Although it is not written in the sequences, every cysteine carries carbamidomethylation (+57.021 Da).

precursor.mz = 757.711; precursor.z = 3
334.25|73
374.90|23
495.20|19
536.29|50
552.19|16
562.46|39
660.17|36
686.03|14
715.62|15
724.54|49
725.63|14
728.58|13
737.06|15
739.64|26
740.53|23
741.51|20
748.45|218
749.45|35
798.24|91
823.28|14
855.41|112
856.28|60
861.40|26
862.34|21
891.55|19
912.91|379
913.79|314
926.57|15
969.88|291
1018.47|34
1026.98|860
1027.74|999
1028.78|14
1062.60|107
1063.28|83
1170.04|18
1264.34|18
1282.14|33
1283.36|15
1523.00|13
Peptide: FADLDDFESEIKIPDFLTR
Est. probability: 99%
Modifications: none
Formula: C104H155N23O34
Theoretical neutral mass: 2270.1107 Da
Explained intensity: 56%
Bonds covered: 10 of 18
Species: Anaerotignum neopropionicum
Residues whose order the peaks leave open: E8-K12, P14-D15, F16-R19
Labelled peaks:
  1026.98 y17^2
  912.91 y15^2
  969.88 y16^2
  748.45 y6
  855.41 y14^2
  1062.60 y18^2
  798.24 y13^2
  334.25 b3
  536.29 y4
  724.54 y12^2
  562.46 b5
  749.45 y6 13C
  861.40 y7
  374.90 y6^2

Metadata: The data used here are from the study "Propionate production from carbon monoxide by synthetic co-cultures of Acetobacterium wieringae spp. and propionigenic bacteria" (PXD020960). The study's record names Acetobacterium wieringae and Anaerotignum neopropionicum DSM 3847. The peptides result from digestion with trypsin. Precursors were fragmented using CID; instrument: LTQ Orbitrap. Fragments were measured at unit resolution, so match them within 0.5 m/z.